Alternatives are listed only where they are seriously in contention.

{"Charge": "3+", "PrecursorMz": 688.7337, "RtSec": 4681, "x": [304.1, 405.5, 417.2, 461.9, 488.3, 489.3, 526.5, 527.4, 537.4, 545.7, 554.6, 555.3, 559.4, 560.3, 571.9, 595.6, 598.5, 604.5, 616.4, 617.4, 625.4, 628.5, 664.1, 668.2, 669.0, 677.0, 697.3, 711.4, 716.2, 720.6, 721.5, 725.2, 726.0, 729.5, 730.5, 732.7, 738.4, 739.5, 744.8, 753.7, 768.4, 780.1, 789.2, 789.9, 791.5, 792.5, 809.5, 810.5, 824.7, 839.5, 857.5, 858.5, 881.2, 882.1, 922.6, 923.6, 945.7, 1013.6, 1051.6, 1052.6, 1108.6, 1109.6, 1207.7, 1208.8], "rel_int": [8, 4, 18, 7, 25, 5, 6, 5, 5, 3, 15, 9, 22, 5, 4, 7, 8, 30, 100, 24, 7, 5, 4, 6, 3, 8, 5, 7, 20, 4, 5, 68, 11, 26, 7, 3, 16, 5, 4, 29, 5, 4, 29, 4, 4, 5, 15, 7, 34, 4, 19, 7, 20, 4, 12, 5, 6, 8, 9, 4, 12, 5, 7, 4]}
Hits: none found
Measured neutral mass: 2063.179 Da

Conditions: Proteins were cut into peptides with trypsin. The measurements used LTQ Orbitrap Velos as the mass spectrometer and CID for fragmentation. Fragment masses are of low resolution, good to about 0.5 m/z.